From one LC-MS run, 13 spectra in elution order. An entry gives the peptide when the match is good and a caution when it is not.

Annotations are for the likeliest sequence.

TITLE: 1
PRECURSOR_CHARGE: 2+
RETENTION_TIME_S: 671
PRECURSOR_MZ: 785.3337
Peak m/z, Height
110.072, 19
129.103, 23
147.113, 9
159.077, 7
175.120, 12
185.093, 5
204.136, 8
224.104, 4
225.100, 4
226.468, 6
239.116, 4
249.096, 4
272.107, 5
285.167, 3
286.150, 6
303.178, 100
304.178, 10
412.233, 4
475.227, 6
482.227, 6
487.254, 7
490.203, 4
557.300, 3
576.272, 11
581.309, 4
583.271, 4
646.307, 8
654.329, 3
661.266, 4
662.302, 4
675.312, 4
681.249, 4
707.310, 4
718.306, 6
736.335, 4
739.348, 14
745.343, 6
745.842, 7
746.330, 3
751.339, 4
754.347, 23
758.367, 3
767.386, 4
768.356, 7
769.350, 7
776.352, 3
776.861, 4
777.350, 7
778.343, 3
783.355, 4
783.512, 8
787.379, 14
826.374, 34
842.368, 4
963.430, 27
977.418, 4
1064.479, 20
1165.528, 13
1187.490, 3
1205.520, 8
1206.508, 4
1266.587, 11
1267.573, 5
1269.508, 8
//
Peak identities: none
Sequences that fit: unknown

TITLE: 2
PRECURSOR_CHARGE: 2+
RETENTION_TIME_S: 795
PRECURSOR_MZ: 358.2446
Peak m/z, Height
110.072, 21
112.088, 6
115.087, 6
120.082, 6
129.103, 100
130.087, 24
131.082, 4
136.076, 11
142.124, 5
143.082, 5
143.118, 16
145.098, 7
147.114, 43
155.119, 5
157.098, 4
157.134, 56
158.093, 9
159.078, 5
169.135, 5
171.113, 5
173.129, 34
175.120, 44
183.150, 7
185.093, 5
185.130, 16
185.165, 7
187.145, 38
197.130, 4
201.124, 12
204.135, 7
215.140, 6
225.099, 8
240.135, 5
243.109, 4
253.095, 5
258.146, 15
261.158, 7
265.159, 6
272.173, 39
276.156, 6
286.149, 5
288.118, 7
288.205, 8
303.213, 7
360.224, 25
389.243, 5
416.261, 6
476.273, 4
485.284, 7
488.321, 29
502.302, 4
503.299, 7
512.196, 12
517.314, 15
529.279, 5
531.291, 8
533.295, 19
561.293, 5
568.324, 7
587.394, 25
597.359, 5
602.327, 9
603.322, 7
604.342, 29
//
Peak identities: none
Sequences that fit: none found

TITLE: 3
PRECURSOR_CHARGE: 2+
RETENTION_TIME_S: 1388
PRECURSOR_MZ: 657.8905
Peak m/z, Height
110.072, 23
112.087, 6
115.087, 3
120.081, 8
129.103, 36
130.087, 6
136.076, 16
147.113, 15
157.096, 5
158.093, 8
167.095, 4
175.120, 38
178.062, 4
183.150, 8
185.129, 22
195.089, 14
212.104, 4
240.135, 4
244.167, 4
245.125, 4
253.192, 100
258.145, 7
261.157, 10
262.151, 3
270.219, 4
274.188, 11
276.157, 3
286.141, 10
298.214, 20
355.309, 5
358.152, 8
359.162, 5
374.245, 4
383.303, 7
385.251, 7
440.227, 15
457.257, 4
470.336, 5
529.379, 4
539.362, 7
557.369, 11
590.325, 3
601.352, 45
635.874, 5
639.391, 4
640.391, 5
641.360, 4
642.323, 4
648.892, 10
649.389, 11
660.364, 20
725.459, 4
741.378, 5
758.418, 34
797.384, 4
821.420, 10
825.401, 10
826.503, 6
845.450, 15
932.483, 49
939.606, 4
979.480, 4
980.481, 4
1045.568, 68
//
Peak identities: none
Sequences that fit: not identified

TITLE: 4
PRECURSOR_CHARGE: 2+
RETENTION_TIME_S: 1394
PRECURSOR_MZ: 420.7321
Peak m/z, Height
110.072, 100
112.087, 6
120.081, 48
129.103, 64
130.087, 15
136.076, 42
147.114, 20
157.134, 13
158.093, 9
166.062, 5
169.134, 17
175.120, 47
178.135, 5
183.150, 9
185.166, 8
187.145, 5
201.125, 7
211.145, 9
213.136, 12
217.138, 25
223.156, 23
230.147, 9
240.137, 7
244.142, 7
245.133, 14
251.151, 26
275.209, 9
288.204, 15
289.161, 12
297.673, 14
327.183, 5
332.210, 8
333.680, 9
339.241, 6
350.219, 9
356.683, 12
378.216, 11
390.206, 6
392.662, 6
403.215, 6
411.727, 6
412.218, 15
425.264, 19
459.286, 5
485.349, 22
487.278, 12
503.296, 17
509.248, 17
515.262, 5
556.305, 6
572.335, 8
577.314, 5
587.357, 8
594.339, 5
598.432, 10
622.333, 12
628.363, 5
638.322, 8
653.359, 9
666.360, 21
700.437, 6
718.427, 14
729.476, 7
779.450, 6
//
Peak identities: none
Sequences that fit: unassigned

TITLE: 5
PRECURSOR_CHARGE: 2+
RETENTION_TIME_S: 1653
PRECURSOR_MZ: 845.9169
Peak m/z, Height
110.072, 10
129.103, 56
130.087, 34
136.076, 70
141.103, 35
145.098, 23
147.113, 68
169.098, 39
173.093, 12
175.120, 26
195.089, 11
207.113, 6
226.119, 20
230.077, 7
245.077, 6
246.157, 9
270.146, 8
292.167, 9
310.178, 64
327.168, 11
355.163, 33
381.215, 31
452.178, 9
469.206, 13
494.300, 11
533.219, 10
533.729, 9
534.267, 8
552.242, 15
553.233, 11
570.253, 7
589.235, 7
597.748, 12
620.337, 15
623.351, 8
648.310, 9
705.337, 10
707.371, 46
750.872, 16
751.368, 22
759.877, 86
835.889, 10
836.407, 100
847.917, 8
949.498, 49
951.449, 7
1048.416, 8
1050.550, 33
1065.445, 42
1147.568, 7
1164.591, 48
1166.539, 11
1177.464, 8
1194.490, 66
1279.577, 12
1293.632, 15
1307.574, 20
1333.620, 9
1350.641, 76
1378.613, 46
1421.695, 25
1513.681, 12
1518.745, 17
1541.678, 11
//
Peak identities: none
Sequences that fit: none found

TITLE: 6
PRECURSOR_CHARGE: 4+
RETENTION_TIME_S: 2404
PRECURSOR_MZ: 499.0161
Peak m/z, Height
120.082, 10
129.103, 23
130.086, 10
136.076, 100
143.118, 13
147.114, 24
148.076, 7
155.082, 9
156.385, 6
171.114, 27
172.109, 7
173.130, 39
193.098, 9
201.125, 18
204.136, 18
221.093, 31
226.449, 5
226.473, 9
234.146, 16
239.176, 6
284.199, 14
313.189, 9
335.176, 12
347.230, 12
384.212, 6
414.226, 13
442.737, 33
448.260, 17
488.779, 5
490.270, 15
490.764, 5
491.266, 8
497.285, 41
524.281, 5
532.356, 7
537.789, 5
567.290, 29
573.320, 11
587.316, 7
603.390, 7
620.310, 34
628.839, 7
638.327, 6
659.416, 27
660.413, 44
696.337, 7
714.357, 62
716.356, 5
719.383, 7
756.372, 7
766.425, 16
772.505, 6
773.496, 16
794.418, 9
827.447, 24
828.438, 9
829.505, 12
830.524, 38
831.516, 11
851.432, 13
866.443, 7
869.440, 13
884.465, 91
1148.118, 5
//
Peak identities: a(2) (173.130), y(6) (620.310), y(1) (147.114), y(1)-18 (129.103), b(2) (201.125), y(4) (448.260), y(15)-17^2+ (766.425), y(3) (335.176), y(1)-17 (130.086), b(12)-18^2+ (628.839), y(7) (719.383), b(11)^2+ (587.316), b(10)^2+ (537.789)
Sequences that fit:
- SLEDHKPLPGVTVGDIGMK (confidence 90%)
Elemental formula: C87H145N23O28S | Calculated mass: 1992.0350 Da | Residues the ladder does not order: S1-L2, E3-G10, G14-D15, G17-M18

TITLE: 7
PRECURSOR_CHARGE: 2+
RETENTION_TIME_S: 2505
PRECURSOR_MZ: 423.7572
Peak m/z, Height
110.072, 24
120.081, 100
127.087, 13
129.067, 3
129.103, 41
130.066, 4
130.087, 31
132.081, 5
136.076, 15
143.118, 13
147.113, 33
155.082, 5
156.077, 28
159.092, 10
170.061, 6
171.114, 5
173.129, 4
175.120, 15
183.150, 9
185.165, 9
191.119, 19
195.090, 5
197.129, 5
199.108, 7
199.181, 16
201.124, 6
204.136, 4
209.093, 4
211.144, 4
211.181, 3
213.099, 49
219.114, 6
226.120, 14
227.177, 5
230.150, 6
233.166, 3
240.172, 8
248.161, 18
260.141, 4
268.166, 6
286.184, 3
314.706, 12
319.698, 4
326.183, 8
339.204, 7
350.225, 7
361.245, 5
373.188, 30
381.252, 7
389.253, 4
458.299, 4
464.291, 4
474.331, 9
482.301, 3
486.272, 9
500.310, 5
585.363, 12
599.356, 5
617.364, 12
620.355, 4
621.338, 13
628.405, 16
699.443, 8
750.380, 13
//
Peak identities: Imm-F (120.081), y(1)-18 (129.103), y(1) (147.113), y(1)-17 (130.087), b(3) (373.188), y(2) (248.161), b(2) (226.120), b(4) (486.272), y(4) (474.331), y(2)-18 (230.150), y(3) (361.245), b(5) (599.356), b(2)-17 (209.093)
Sequences that fit:
- QPFLLTK (confidence 70%)
- something else (confidence 30%)

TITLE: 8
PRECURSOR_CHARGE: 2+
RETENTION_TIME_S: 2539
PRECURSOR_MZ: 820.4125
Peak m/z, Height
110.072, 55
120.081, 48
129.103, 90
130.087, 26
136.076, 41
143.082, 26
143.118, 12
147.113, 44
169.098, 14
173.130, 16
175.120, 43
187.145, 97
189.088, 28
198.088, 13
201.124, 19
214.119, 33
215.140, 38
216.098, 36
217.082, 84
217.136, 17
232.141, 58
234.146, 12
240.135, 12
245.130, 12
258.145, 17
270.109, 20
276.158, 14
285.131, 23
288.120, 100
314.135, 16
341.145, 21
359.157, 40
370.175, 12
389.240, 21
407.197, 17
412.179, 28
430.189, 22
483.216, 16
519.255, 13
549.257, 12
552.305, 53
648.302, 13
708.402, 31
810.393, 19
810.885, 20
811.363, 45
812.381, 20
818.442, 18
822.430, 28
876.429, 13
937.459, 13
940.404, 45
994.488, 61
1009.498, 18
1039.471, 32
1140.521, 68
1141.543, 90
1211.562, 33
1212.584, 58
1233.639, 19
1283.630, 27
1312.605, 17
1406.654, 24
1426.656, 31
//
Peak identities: y(1)-18 (129.103), Imm-F (120.081), y(1) (147.113), Imm-Y (136.076), y(1)-17 (130.087), y(4)-18 (430.189), y(11) (1233.639), b(3) (407.197), y(8) (876.429), y(5) (549.257)
Sequences that fit:
- KYDPFIVVETEGDK (confidence 65%)
- something else (confidence 35%)
Further peaks fit a co-eluting peptide: SEAAAAFGNDGVYLEK (2+, m/z 821.39): b(2) (217.082), y(2) (276.158), b(3) (288.120), b(4) (359.157), y(3) (389.240), y(4) (552.305), b(7) (648.302), y(9) (994.488), y(12) (1283.630)

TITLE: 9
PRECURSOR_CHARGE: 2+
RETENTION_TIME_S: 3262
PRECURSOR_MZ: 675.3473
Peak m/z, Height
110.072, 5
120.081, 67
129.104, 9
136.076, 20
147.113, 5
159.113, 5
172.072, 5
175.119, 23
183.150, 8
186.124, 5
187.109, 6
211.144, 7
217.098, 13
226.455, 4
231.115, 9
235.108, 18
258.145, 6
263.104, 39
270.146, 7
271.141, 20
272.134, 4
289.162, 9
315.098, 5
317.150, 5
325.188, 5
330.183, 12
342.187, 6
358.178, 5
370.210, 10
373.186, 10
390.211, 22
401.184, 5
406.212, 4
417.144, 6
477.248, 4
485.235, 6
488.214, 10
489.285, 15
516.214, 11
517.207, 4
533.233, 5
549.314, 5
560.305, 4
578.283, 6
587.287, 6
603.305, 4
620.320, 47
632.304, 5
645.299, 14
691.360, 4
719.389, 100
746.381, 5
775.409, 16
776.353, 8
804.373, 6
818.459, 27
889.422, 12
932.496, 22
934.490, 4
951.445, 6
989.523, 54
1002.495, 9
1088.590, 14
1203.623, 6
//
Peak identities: none
Sequences that fit: none found

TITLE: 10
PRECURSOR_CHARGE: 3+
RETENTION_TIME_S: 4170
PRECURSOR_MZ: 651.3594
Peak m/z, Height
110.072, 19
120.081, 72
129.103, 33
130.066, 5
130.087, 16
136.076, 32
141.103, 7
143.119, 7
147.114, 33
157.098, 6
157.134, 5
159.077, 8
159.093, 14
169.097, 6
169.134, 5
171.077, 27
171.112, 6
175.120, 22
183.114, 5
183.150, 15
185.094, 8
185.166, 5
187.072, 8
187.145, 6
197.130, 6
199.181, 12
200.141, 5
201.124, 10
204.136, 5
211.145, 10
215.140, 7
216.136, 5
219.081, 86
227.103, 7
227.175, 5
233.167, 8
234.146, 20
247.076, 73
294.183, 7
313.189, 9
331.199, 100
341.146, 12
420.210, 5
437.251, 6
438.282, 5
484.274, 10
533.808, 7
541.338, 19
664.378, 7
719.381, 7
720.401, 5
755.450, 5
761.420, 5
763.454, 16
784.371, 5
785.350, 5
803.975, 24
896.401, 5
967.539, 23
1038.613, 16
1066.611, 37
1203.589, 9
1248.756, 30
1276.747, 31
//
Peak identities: y(3) (331.199), a(2) (219.081), b(2) (247.076), Imm-F (120.081), y(1) (147.114), y(1)-18 (129.103), y(15)^2+ (803.975), y(2) (234.146), y(5) (541.338), y(1)-17 (130.087), int(PI-28) (183.150), int(PI) (211.145), y(3)-18 (313.189), int(PS) (185.094), int(PA-28) (141.103), y(3)-18^2+ (157.098), int(VP) (197.130), int(PA) (169.097), int(VP-28) (169.134), y(14)^2+ (755.450), y(2)-18 (216.136), int(PALR) (438.282)
Sequences that fit:
- DMVPALRPIDFGVPIPSK (confidence 90%)
Elemental formula: C90H146N22O24S | Calculated mass: 1951.0601 Da | Residues the ladder does not order: D1-M2, A5-V13, P14-I15

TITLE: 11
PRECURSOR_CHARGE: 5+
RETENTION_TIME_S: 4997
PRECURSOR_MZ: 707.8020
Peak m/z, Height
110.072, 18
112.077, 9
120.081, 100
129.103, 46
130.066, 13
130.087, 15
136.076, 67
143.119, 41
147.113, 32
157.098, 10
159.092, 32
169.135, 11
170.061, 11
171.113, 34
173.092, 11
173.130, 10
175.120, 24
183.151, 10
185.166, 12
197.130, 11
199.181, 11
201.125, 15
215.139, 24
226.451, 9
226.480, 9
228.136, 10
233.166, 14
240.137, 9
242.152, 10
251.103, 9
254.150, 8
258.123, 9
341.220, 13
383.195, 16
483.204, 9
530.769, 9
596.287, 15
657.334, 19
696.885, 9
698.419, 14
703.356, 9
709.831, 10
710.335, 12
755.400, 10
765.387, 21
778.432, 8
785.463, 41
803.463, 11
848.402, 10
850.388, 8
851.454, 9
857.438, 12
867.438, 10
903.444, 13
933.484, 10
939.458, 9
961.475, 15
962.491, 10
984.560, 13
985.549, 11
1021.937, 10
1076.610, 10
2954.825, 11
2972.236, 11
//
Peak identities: none
Sequences that fit: unknown

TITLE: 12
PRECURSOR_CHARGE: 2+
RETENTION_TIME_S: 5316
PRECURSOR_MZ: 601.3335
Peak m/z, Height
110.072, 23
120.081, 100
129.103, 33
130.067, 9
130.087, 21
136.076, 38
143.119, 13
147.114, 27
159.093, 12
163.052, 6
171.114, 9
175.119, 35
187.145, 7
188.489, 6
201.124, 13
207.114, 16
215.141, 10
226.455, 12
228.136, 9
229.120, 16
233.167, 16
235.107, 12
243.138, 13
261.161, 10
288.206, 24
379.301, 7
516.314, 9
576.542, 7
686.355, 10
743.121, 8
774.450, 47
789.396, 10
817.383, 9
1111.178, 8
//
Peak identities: none
Sequences that fit: none found

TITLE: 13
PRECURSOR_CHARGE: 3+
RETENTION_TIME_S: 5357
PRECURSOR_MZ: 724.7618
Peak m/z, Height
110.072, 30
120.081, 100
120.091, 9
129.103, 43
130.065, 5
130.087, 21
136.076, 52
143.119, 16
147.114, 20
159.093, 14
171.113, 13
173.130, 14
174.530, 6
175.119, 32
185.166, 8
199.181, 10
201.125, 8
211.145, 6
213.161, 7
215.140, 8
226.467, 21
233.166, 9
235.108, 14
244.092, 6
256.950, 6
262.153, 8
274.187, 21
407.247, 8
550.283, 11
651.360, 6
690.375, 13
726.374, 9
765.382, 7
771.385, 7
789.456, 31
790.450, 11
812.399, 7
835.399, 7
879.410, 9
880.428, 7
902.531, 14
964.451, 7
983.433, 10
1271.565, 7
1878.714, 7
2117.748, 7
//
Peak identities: none
Sequences that fit: no reliable match

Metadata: The digesting enzyme was trypsin. Fragmented by HCD.